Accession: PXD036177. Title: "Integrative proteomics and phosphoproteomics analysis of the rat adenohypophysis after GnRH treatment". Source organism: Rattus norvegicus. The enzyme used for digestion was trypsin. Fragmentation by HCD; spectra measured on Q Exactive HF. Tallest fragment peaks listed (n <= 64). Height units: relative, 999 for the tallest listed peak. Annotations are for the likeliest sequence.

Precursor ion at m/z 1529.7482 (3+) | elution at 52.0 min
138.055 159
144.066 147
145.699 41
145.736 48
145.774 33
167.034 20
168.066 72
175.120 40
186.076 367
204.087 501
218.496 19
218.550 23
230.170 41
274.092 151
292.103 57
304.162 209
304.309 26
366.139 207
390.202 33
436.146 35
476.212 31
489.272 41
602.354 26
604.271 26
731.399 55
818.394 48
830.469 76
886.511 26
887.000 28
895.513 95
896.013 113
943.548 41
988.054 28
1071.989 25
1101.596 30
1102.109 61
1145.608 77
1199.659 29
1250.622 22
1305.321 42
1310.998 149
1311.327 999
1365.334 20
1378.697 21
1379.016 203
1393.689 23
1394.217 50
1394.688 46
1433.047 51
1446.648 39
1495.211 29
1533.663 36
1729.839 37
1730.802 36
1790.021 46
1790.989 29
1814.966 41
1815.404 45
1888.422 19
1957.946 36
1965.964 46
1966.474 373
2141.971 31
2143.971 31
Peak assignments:
y1 175.12
y2 304.16
y4 476.21
y5 604.27
y7 818.39
y12 1446.65
y13 1533.66
y15 1729.84
y19 2141.97
y23 2+ 1393.69
b1 390.20
b2 489.27
b3 602.35
b4 731.40
b5 830.47
b6 943.55
b8 1145.61
b12 1790.02
b12 2+ 895.51
b16 2+ 1101.60
b18 2+ 1199.66
b12-H2O 2+ 886.51
b12-NH3 2+ 887.00
HexNAc fragment 138.06
HexNAc fragment 144.07
HexNAc-2H2O 168.07
HexNAc-H2O 186.08
HexNAc 204.09
NeuAc-H2O 274.09
NeuAc 292.10
HexHexNAc 366.14
Y0 3+ 1311.00
Y1 3+ 1378.70
whole tag 230.17
b12 2+ 13C 896.01
Candidate sequences:
* (+229.16)-C(+57.02)VLEVISDSLSK(+229.16)PSPMPVSPEC(+57.02)LETLQGDER with O-linked sugar of composition HexNAc1Hex1NeuAc1 (+656.228 Da); the site is not settled 0.90
Observed mass: 4586.223 Da